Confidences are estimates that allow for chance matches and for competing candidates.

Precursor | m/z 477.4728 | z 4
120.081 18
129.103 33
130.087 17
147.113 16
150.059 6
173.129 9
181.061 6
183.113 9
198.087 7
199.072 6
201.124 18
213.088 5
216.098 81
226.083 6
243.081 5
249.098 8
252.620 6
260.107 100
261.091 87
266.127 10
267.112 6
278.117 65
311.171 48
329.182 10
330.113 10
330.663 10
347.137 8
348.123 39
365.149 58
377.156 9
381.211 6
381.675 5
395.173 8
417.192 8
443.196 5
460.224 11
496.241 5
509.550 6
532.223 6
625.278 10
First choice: HQEHKGEIDAHEDSFK
Reliability: high
Elemental formula: C81H119N25O29; Bonds covered: 10 of 15; Protein: Spectrin alpha chain, non-erythrocytic 1 (Sptan1, P16546); Position in protein: 403-418; Taxon: Mus musculus; Precursor neutral mass: 1905.862 Da
Interpreted peaks:
120.081 18 Imm-F
129.103 33 y1-H2O
130.087 17 y1-NH3
147.113 16 y1
150.059 6 ?
173.129 9 ?
181.061 6 ?
183.113 9 ?
198.087 7 b3(2+)
199.072 6 ?
201.124 18 ?
213.088 5 ?
216.098 81 ?
226.083 6 ?
243.081 5 ?
249.098 8 b2-NH3
252.620 6 ?
260.107 100 ?
261.091 87 ?
266.127 10 b2
267.112 6 ?
278.117 65 ?
311.171 48 ?
329.182 10 ?
330.113 10 ?
330.663 10 b5(2+)
347.137 8 ?
348.123 39 ?
365.149 58 ?
377.156 9 b3-H2O
381.211 6 y3
381.675 5 y6(2+)
395.173 8 b3
417.192 8 y7(2+)
443.196 5 ?
460.224 11 ?
496.241 5 y4
509.550 6 b13(3+)
532.223 6 b4
625.278 10 y5

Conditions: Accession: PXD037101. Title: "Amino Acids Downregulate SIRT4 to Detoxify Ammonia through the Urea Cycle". organism=Mus musculus. Sample conditions: material: liver; extract: carbamyl-lysine peptide immunoenrichment. The peptides come from proteins digested with trypsin. Instrument: Orbitrap Fusion Lumos, HCD.